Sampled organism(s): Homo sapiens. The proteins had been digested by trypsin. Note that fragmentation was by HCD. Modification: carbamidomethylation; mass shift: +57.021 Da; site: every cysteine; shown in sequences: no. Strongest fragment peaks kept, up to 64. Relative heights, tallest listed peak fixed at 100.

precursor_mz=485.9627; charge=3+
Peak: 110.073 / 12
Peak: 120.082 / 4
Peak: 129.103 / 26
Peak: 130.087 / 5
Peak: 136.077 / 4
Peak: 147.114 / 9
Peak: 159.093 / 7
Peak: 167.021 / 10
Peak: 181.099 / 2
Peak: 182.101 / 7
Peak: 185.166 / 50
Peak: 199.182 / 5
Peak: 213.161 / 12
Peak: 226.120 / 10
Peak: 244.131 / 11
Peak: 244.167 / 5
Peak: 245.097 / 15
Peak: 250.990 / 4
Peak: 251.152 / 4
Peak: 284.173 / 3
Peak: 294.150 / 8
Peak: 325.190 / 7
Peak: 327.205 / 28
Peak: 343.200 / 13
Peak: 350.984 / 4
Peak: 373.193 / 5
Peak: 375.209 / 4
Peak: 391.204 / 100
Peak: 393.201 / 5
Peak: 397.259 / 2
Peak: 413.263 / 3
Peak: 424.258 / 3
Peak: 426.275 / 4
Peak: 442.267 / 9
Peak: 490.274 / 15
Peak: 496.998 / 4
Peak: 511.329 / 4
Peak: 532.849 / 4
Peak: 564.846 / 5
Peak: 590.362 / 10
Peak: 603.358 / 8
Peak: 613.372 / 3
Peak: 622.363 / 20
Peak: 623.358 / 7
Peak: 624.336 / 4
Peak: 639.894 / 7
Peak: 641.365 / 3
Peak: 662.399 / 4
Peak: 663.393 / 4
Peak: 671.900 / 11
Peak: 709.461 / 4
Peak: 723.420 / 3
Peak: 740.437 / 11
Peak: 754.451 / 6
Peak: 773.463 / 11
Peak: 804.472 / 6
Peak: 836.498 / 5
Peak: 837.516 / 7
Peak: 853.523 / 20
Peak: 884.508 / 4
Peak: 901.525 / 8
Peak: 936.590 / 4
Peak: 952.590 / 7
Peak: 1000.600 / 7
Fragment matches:
147.114 → y_1 +K
294.150 → y_2 +M(ox)
391.204 → y_3 +P
490.274 → y_4 +V
603.358 → y_5 +L
773.463 → y_7 +GL
901.525 → y_8 +Q
1000.600 → y_9 +V
564.846 → y_10^2 +K
622.363 → y_11^2 +D
671.900 → y_12^2 +V
213.161 → b_2 +IV
740.437 → b_7
853.523 → b_8 +L
129.103 → y_1-H2O
130.087 → y_1-NH3
327.205 → y_3-CH4SO
373.193 → y_3-H2O
426.275 → y_4-CH4SO
936.590 → y_9-CH4SO
532.849 → y_10-CH4SO^2
590.362 → y_11-CH4SO^2
639.894 → y_12-CH4SO^2
836.498 → b_8-NH3
185.166 → a_2
244.131 → DK internal
245.097 → PM(ox) internal
343.200 → VDK internal
442.267 → VDKV internal
Shortlist: {"IVDKVQGLLVPM(ox)K": "99%"}
PTMs: oxidation on M12
Theoretical neutral mass: 1454.8531 Da
Backbone bonds with an ion: 12 of 12
Measured neutral mass: 1454.866 Da
Order not fixed by the main ion series: none